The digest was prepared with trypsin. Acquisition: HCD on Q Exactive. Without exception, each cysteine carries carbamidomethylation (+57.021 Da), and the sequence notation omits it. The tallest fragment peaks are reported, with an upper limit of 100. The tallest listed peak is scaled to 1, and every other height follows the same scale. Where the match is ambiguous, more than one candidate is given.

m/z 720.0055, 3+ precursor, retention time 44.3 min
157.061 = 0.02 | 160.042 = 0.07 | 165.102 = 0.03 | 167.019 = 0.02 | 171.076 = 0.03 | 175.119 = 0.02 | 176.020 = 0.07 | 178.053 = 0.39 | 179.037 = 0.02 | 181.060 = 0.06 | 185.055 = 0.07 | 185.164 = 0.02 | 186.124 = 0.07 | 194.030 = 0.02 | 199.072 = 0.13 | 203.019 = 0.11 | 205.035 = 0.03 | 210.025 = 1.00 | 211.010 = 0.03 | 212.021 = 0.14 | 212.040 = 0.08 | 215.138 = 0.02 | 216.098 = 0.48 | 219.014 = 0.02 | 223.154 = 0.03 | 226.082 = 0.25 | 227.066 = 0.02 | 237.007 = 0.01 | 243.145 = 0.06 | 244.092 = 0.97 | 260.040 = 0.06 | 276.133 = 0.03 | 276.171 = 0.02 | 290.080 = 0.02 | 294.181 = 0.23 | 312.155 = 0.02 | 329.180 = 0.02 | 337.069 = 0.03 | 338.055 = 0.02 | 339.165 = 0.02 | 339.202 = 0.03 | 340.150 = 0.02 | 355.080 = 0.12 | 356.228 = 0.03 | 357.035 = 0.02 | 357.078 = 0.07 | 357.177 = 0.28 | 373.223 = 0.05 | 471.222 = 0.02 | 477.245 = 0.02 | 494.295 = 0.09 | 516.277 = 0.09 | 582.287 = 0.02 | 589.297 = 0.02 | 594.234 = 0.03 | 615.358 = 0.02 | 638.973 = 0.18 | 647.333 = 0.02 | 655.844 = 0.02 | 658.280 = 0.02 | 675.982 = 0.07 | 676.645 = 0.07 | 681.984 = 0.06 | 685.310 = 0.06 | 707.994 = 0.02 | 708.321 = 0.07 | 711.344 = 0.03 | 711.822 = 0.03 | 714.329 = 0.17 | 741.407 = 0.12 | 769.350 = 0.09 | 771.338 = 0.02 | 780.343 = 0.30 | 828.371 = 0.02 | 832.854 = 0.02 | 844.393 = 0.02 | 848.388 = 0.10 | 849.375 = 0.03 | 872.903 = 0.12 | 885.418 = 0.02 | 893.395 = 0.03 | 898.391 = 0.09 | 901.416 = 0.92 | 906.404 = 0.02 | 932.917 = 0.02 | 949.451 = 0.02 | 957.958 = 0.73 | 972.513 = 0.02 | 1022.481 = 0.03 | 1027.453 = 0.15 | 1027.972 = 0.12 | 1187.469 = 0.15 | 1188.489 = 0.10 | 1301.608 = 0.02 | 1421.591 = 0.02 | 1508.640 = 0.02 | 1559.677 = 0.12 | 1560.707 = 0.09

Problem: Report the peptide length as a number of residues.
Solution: It has 18 residues.

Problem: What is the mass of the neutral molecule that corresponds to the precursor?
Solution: A neutral mass of 2156.995 Da follows from (m/z − 1.00728) × 3.

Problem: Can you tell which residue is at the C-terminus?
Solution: K = lysine.

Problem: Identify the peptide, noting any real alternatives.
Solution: NEIGGKPFKCEECDSIFK
Posterior probability: 99%

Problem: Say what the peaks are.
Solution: b2 = 244.092 | y15²⁺ = 901.416 | y16²⁺ = 957.958 | a2 = 216.098 | y12²⁺ = 780.343 | b3 = 357.177 | b2-H2O = 226.082 | y2 = 294.181 | y16³⁺ = 638.973 | parent-NH3³⁺ = 714.329 | y9 = 1187.469 | y8 = 1027.453 | y12 = 1559.677 | y14²⁺ = 872.903 | y7 = 898.391 | y4 = 494.295 | y6 = 769.350 | int. GK = 186.124 | int. GGK = 243.145 | y17³⁺ = 681.984 | int. KPF = 373.223 | int. IGGK = 356.228 | y9²⁺ = 594.234 | y17²⁺ = 1022.481 | y13²⁺ = 844.393 | b16²⁺ = 932.917 | b14²⁺ = 832.854 | y2-H2O = 276.171 | a3 = 329.180 | y10²⁺ = 658.280 | y16-NH3²⁺ = 949.451 | b6-NH3 = 582.287 | y12-H2O²⁺ = 771.338 | b2-NH3 = 227.066 | b3-NH3 = 340.150 | b3-H2O = 339.165 | b5 = 471.222 | int. CE = 290.080